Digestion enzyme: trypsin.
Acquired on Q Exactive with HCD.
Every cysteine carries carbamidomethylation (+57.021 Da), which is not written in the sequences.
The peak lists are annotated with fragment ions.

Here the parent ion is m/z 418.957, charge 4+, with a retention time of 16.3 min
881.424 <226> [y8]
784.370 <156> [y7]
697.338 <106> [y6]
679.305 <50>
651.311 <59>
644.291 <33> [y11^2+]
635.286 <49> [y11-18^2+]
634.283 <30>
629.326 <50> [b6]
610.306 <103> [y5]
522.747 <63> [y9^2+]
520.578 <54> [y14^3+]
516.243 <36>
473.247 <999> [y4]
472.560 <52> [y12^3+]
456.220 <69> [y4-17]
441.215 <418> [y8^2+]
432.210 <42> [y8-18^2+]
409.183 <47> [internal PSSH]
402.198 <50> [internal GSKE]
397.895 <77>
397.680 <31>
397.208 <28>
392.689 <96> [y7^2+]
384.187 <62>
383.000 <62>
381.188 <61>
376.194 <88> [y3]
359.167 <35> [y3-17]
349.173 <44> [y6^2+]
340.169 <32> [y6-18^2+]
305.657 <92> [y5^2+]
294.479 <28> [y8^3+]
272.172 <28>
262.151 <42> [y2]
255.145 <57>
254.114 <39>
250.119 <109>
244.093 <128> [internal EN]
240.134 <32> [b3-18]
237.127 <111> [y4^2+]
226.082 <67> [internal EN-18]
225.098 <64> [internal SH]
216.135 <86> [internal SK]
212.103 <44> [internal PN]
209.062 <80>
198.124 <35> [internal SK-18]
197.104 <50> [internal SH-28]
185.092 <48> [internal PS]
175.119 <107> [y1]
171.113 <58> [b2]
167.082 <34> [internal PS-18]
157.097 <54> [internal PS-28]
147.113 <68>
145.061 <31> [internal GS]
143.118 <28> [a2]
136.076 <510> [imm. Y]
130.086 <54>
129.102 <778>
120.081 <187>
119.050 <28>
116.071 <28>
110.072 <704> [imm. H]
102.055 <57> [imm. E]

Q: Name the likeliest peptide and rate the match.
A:
1) IGSKENYPSSHPNSR (0.99)

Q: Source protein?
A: Uncharacterized protein (BOX15_Mlig007627g1, A0A267ENW8), residues 403 to 417 (other genes whose proteins hold it: 2).